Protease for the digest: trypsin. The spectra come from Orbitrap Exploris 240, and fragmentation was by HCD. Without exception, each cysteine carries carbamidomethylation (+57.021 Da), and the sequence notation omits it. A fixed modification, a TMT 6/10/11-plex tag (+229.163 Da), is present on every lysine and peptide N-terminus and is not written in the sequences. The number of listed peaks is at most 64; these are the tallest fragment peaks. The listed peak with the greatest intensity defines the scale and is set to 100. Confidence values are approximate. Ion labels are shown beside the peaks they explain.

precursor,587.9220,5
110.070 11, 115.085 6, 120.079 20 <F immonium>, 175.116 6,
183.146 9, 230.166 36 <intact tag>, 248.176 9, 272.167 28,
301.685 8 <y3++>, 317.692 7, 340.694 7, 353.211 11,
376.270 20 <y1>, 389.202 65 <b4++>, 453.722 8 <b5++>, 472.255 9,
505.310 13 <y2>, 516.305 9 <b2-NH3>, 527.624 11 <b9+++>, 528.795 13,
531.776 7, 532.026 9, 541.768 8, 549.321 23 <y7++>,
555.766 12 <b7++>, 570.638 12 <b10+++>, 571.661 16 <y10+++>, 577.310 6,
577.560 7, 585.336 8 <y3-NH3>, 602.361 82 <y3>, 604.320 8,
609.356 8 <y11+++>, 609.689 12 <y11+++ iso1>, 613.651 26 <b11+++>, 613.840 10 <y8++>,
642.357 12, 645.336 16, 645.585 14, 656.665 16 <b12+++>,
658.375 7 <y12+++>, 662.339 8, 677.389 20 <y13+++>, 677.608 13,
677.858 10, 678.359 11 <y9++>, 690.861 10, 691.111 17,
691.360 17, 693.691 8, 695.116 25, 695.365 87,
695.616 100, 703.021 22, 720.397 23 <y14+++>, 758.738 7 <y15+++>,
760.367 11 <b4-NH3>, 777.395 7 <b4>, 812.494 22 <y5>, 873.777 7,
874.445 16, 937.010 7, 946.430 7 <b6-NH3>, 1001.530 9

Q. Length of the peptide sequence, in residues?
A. It has 18 residues.

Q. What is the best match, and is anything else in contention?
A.
- FREDEGFIKEEERPLPEK - near certain